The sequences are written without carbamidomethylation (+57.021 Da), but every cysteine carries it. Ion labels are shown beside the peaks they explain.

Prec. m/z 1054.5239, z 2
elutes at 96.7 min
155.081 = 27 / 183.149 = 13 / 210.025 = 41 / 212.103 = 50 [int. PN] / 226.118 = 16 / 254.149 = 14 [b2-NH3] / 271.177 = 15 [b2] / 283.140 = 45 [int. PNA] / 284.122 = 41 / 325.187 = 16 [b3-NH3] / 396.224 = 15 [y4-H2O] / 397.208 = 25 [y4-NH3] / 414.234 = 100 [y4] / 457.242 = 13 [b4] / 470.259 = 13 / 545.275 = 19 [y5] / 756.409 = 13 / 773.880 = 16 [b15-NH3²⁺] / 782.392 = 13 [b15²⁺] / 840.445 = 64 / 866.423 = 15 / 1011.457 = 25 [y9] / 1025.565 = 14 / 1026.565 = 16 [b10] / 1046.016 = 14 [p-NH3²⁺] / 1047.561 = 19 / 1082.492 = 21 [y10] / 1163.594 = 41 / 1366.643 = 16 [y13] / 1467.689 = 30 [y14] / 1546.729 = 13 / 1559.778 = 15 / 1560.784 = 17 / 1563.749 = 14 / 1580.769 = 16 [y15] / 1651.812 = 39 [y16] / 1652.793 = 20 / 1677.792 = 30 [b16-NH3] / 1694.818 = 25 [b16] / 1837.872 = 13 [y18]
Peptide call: [+43.0058]-KVADALTNAVAHVDDMPNAL
Assignment confidence: 0.90
Precursor error: -1.7 ppm; Protein: Hemoglobin subunit alpha (HBA1, P69905); Residues: 62-81; Precursor neutral mass: 2107.033 Da

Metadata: Taxonomy: Homo sapiens. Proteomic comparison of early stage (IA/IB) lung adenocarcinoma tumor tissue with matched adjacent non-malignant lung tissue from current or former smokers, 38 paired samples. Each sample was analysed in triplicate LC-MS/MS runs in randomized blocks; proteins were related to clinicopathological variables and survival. Fragmentation was carried out by HCD.